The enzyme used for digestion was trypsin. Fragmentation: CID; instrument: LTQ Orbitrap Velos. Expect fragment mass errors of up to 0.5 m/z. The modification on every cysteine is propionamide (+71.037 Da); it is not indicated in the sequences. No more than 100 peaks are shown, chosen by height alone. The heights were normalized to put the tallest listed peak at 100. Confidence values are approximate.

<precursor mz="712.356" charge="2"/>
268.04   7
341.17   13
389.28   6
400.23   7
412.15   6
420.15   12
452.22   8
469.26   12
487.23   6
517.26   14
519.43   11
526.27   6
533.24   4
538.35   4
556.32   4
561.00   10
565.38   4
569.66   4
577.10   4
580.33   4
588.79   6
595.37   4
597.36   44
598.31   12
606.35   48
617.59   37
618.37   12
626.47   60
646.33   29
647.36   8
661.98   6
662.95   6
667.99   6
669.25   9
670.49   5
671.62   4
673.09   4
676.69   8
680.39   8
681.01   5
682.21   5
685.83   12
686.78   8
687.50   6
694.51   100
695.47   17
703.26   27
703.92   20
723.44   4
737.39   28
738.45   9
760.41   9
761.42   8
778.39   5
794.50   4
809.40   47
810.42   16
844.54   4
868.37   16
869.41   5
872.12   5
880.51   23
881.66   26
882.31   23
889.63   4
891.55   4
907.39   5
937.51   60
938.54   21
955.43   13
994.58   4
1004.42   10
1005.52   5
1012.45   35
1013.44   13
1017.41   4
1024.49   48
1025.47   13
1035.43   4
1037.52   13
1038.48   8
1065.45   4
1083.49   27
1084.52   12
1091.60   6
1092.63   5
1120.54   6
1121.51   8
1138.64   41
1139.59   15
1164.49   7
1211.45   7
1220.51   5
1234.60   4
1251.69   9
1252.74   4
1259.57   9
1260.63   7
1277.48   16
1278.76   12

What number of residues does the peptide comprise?
Number of residues: 13.

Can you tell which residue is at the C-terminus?
The residue is lysine (K).

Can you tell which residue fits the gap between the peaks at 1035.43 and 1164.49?
The residue matching the gap of 129.06 is glutamate (E), residue mass 129.04.

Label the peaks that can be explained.
389.28: y3 +EIK; 517.26: y4 +Q; 646.33: y5 +E; 809.40: y6 +Y; 880.51: y7 +A; 937.51: y8 +G; 1024.49: y9 +S; 1138.64: y10 +N; 1251.69: y11 +I; 626.47: y11++; 400.23: b4; 487.23: b5 +S; 778.39: b8 +GAY; 907.39: b9 +E; 1035.43: b10 +Q; 1164.49: b11 +E; 1277.48: b12 +I; 1120.54: y10-H2O; 1121.51: y10-NH3; 1234.60: y11-NH3; 469.26: b5-H2O; 526.27: b6-H2O; 597.36: b7-H2O; 760.41: b8-H2O; 1017.41: b10-H2O; 1259.57: b12-H2O; 703.26: precursor-H2O++; 647.36: y5 M+1; 810.42: y6 M+1; 938.54: y8 M+1; 1025.47: y9 M+1; 1139.59: y10 M+1; 1252.74: y11 M+1

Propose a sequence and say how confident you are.
ATINSGAYEQEIK (high, 99%)

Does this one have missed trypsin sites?
The peptide contains none.